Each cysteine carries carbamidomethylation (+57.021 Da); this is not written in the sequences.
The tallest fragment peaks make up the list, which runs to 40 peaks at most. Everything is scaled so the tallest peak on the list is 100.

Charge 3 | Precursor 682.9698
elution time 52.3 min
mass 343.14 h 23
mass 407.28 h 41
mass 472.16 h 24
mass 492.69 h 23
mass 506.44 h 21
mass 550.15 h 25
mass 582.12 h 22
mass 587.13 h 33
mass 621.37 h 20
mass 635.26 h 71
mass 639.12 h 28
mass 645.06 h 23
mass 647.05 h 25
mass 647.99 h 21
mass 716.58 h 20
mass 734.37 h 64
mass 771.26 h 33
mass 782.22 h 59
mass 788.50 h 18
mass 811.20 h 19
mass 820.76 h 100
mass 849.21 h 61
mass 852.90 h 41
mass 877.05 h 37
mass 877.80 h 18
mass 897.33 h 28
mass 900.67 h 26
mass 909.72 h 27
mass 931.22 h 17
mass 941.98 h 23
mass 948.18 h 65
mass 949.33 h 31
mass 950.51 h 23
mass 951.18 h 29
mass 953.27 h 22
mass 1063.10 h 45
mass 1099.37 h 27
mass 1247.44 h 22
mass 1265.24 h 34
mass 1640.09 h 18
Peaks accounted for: {"407.28": "y3", "506.44": "y4", "635.26": "y5", "782.22": "y6", "897.33": "y7", "492.69": "y8(2+)", "1099.37": "y9", "550.15": "y9(2+)", "788.50": "y13(2+)", "852.90": "y14(2+)", "909.72": "y15(2+)", "343.14": "b3", "472.16": "b4", "587.13": "b5", "734.37": "b6", "849.21": "b7", "948.18": "b8", "1063.10": "b9", "1265.24": "b11", "771.26": "b13(2+)", "820.76": "b14(2+)", "877.05": "b15(2+)", "951.18": "b16(2+)", "1247.44": "b11-H2O", "941.98": "b16-H2O(2+)", "949.33": "b8 M+1"}
Sequence: NDLEDFDVDSDFEVLM(+15.99)K (near certain, 99%)
Monoisotopic mass: 2045.8776 Da
Mass error: +4.9 ppm
Bond coverage: 15 of 16
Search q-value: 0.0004
Species: Mus musculus
Order taken from the database: N1-D2

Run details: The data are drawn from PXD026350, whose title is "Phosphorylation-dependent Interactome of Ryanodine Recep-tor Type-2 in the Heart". The biological material was derived from Mus musculus. Experimental condition: material: heart ventricle lysate. The proteins underwent trypsin digestion. Fragment spectra were generated by CID and measured on LTQ Orbitrap Discovery. The fragment scans are low resolution (about ±0.5 m/z).